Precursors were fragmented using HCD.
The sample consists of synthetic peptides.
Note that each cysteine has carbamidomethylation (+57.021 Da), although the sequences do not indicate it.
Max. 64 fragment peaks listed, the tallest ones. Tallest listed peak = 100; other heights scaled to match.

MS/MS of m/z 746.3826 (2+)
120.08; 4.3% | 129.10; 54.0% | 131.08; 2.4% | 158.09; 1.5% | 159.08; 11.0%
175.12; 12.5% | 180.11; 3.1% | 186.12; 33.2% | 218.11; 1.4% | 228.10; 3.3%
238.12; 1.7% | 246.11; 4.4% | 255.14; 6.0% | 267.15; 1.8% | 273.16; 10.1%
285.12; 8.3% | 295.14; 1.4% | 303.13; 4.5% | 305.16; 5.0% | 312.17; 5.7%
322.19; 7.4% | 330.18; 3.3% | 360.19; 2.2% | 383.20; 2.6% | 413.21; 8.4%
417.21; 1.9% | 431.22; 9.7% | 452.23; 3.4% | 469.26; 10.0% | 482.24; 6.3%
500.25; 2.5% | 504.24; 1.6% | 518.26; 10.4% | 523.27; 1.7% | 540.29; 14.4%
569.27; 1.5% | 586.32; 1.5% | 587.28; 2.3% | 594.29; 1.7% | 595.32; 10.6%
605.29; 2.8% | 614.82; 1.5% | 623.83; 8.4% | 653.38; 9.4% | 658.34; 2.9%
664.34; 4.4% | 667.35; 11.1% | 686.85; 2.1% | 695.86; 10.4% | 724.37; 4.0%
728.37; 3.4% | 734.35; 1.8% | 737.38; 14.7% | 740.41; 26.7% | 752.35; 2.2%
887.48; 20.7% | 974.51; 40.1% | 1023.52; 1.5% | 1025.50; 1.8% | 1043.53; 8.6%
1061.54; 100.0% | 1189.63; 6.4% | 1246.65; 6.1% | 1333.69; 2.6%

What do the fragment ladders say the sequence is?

With a charge of 2+, the precursor at m/z 746.3826 amounts to 1490.751 Da as a neutral molecule.

y series, read from the C-terminus, beginning at water plus a proton (19.018):
y1 175.12: +156.10 = R
y2 322.19: +147.07 = F
y3 469.26: +147.07 = F
y4 540.29: +71.03 = A
y5 653.38: +113.09 = L/I
y6 740.41: +87.03 = S
y7 887.48: +147.07 = F
y8 974.51: +87.03 = S
y9 1061.54: +87.03 = S
y10 1189.63: +128.09 = K
y11 1246.65: +57.02 = G
y12 1333.69: +87.04 = S
MH+ minus the last y ion: 158.07 = possibly A + S, or G + T (order not shown)

b series (read from the N-terminus; start 1.007, a proton):
b2 159.08: +158.07 = possibly A + S, or G + T (order not shown)
b3 246.11: +87.03 = S
b4 303.13: +57.02 = G
b5 431.22: +128.09 = K
b6 518.26: +87.04 = S
b7 605.29: +87.03 = S
b8 752.35: +147.06 = F
b 1023.52: +271.17 = a gap, not read here
Between the last b ion and the whole peptide (MH+ - H2O): 450.23 = a gap, not read here

From these steps alone: [158.07 Da]SGKSSFSLAFFR. Mass does not tell L from I, so L stands for either.

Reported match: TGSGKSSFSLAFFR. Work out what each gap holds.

TG accounts for the 158.07 gap (calc. 158.069).
Total: 1490.752 Da calculated, 1490.751 Da from the precursor.

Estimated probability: 99%
Labelled peaks:
y1	175.12
y2	322.19
y3	469.26
y4	540.29
y5	653.38
y6	740.41
y7	887.48
y8	974.51
y9	1061.54
y10	1189.63
y10^2	595.32
y11	1246.65
y11^2	623.83
y12	1333.69
y12^2	667.35
y13^2	695.86
b2	159.08
b3	246.11
b4	303.13
b5	431.22
b6	518.26
b7	605.29
b8	752.35
b11	1023.52
y1-NH3	158.09
y2-NH3	305.16
y3-NH3	452.23
y4-NH3	523.27
y9-H2O	1043.53
y10-H2O^2	586.32
y11-H2O^2	614.82
y12-H2O^2	658.34
y13-H2O^2	686.85
b3-H2O	228.10
b4-H2O	285.12
b5-H2O	413.21
b6-H2O	500.25
b7-H2O	587.28
b8-H2O	734.35
a2	131.08
a3	218.11
prec-H2O^2	737.38
int(GK)	186.12
int(SGK-H2O)	255.14
int(FF-CO)	267.15
int(SGK)	273.16
int(FF)	295.14
int(GSGK)	330.18
int(SGKS)	360.19
F immonium	120.08